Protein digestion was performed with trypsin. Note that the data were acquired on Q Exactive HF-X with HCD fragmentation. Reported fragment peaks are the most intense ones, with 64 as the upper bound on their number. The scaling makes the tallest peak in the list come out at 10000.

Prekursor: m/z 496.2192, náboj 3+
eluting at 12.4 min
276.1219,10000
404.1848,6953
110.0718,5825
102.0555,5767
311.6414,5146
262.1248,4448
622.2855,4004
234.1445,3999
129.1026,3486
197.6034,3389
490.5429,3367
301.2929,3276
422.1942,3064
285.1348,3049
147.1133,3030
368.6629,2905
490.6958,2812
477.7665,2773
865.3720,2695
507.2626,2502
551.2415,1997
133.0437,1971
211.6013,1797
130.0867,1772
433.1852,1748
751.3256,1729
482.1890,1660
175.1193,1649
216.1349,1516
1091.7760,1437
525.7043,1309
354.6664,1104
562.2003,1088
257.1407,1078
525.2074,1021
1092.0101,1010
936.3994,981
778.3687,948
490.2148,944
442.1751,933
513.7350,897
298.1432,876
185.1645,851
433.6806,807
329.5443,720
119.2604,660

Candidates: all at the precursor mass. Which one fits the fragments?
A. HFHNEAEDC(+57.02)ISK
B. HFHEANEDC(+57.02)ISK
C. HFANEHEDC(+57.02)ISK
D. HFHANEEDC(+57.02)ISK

Answer: B

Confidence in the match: 99%
Peak annotations: Imm-E = 102.0555 | Imm-H = 110.0718 | y1-18 = 129.1026 | y1-17 = 130.0867 | Imm-C(cam) = 133.0437 | y1 = 147.1133 | b3(2+) = 211.6013 | y2-18 = 216.1349 | y2 = 234.1445 | a2 = 257.1407 | b4(2+) = 276.1219 | b2 = 285.1348 | b5(2+) = 311.6414 | b6(2+) = 368.6629 | b3-18 = 404.1848 | b3 = 422.1942 | b7(2+) = 433.1852 | b8-17(2+) = 482.1890 | p-18(3+) = 490.2148 | p-17(3+) = 490.5429 | b8(2+) = 490.6958 | y4 = 507.2626 | b4 = 551.2415 | b9-17(2+) = 562.2003 | b5 = 622.2855 | y6 = 751.3256 | b7 = 865.3720 | y8 = 936.3994